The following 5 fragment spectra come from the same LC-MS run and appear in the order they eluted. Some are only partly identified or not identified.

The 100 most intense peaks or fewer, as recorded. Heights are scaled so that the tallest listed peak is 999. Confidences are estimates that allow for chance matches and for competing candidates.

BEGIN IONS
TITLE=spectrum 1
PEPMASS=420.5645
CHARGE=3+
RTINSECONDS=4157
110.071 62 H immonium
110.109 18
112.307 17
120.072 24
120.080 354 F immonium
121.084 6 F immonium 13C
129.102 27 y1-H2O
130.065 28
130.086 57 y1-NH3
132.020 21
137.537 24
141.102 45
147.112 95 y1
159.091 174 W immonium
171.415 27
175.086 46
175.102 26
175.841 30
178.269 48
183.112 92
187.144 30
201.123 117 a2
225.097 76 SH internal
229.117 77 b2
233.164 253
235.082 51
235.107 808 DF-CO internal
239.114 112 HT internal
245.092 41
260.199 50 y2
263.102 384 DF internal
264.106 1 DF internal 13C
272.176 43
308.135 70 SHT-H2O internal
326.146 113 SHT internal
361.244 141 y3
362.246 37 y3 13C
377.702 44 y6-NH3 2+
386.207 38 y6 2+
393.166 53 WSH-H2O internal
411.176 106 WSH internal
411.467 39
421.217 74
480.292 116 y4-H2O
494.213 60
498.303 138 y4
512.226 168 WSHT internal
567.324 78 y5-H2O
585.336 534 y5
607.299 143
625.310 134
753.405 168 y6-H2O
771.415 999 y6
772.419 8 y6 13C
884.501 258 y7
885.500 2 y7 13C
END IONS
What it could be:
#1 IDFIWSHTLK (99%)
Chemical formula: C61H90N14O15; Calculated mass: 1258.6710 Da; Precursor neutral mass: 1258.672 Da

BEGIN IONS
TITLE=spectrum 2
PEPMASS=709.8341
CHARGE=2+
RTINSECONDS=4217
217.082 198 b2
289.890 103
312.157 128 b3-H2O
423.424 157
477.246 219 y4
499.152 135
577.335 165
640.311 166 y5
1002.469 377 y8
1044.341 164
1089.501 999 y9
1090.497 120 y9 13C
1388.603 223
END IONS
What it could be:
#1 DTISSQFYWGSK (90%)
Chemical formula: C65H91N15O21; Calculated mass: 1417.6514 Da; Precursor neutral mass: 1417.654 Da

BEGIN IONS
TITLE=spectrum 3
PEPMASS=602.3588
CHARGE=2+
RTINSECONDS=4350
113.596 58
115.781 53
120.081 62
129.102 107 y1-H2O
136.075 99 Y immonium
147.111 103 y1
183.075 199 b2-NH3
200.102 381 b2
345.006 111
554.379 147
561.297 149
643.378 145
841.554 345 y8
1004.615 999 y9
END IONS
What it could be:
#1 AQYGINIIAIK (90%)
Chemical formula: C56H94N14O15; Calculated mass: 1202.7023 Da; Precursor neutral mass: 1202.703 Da

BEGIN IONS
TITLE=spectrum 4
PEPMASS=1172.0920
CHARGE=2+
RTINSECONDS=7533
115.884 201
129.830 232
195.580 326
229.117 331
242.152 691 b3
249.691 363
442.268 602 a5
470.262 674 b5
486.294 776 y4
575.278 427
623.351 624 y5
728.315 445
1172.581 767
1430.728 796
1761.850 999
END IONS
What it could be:
#1 AGIVEIMEAIC(cam)YLQEHPEIK (60%)
Precursor neutral mass: 2342.169 Da

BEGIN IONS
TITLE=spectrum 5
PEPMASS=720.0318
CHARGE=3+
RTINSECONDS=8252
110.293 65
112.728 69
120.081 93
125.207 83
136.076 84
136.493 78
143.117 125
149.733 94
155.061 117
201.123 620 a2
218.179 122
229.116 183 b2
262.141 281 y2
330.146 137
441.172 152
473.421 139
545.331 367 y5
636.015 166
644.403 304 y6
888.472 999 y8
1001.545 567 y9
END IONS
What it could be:
#1 DIENNTIEEVLDEVGLLDK (90%)
Chemical formula: C92H152N22O37; Calculated mass: 2157.0689 Da; Precursor neutral mass: 2157.074 Da

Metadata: The sample derives from Staphylococcus aureus. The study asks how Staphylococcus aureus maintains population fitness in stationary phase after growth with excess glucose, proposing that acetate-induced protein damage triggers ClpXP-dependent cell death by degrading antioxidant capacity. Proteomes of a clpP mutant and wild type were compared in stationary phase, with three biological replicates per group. 100 µg protein reduced (DTT), alkylated (iodoacetamide), trypsin digested, C18 cleaned; 500 ng on 50 cm PepMap C18 nanoLC, 155 min gradient; Orbitrap Fusion Lumos DDA, HCD, MS1 120k, MS2 30k. The protease used was trypsin. The data come from Orbitrap Fusion Lumos.